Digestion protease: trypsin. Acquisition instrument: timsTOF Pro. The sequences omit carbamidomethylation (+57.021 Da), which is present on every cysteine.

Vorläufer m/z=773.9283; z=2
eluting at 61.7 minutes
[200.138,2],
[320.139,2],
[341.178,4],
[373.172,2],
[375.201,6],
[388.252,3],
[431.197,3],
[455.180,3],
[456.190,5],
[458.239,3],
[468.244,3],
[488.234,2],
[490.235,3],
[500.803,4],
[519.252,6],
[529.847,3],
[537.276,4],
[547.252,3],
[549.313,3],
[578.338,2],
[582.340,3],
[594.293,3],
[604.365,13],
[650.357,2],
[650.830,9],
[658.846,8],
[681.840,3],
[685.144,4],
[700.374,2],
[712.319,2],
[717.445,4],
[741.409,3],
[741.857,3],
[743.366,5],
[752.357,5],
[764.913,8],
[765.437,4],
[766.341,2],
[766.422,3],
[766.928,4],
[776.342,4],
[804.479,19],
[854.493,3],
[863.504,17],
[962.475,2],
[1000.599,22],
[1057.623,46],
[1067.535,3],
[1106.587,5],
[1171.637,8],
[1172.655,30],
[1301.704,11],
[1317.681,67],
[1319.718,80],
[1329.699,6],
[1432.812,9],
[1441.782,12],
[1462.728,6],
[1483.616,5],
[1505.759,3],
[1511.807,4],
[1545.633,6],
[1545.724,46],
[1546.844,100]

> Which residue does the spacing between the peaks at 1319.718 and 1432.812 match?
It works out to 113.094, which fits leucine or isoleucine (L/I) (residue mass 113.084).

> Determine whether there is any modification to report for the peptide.
None to report.

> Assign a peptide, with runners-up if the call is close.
{"NIFDGPVSISEIKK": "99%"}

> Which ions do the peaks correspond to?
604.365: y5, 717.445: y6, 804.479: y7, 1000.599: y9, 500.803: y9²⁺, 1057.623: y10, 1172.655: y11, 1319.718: y12, 1432.812: y13, 375.201: b3, 490.235: b4, 547.252: b5, 743.366: b7, 1301.704: y12-H2O, 200.138: a2, 519.252: a5, 764.913: parent-H2O²⁺, 1546.844: parent, 341.178: internal-GPVS

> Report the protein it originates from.
ferroxidase (A0A8C1ZGU5, Cyprinus carpio), residues 711 to 724 (not unique: other genes encoding it, 13).

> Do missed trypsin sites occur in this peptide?
The missed-cleavage count is 1, with no cut after K13.